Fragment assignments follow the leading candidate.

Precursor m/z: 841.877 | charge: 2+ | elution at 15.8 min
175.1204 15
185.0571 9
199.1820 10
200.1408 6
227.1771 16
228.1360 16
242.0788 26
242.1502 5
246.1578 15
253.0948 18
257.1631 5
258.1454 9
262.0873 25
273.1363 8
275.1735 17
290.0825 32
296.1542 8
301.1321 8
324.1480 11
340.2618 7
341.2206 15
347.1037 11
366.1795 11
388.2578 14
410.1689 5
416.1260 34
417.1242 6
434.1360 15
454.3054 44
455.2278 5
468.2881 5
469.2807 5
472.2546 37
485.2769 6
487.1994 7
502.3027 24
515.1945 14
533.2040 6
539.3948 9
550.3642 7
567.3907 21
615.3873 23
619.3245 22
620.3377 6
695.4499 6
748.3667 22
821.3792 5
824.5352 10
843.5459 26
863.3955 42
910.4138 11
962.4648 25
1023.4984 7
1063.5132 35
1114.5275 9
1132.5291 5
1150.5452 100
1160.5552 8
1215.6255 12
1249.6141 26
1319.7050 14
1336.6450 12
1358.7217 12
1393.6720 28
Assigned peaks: no ion series assigned
Peptide matches: not identified
Neutral mass: 1681.739 Da

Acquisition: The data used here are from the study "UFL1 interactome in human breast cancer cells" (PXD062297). The analysed material came from Homo sapiens. Recorded for this sample: strain: MDA-MB-231; material: cells; genotype: stable expression of Flag-UFL1; treatment: MG132; anti-Flag pull-down of Flag-UFL1; time: 6 h MG132; extract: anti-Flag immunoprecipitate, in-gel tryptic digest. Peptides were generated by digestion with trypsin. MS2 spectra: HCD, acquired on Q Exactive.